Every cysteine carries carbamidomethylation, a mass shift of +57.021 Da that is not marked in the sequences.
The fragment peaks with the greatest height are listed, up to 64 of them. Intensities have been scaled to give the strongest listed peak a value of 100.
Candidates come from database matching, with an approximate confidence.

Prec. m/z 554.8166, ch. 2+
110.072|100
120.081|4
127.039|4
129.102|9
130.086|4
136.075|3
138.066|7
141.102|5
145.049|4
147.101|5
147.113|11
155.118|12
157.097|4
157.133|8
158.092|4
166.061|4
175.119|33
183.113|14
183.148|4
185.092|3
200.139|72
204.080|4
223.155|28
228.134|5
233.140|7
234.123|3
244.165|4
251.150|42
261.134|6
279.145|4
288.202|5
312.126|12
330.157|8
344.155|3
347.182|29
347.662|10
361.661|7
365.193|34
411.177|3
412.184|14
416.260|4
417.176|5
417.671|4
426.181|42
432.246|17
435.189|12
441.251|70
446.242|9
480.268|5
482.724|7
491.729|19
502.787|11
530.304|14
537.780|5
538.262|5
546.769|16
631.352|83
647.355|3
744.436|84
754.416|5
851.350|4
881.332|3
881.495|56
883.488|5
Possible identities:
* NIHLTNQLR (confidence 99%)
Modifications: none; Formula: C47H81N17O14; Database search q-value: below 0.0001; Protein match: CCDC113/CCDC96 coiled-coil domain-containing protein (CHLRE_03g160050v5, A0A2K3DWC0); Protein's organism: Chlamydomonas reinhardtii; Precursor neutral mass: 1107.619 Da
Fragment ions:
imm. H 110.072
y1-NH3 158.092
y1 175.119
a2 200.139
internal IH-CO 223.155
b2 228.134
internal IH 251.150
y2 288.202
internal TNQ 344.155
b3 365.193
y3 416.260
y7-H2O++ 432.246
y7++ 441.251
y4 530.304
y5 631.352
y6 744.436
y7 881.495

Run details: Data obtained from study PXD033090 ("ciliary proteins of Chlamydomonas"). Sample source (organism): Chlamydomonas reinhardtii. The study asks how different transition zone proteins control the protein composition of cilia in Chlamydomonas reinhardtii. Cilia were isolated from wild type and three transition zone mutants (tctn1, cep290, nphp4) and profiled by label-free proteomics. Recorded for this sample: strain: 21gr (CC-1690, mt+); genotype: wild type; material: cilia. The peptides come from proteins digested with trypsin. Instrument: Q Exactive HF (fragmentation by HCD).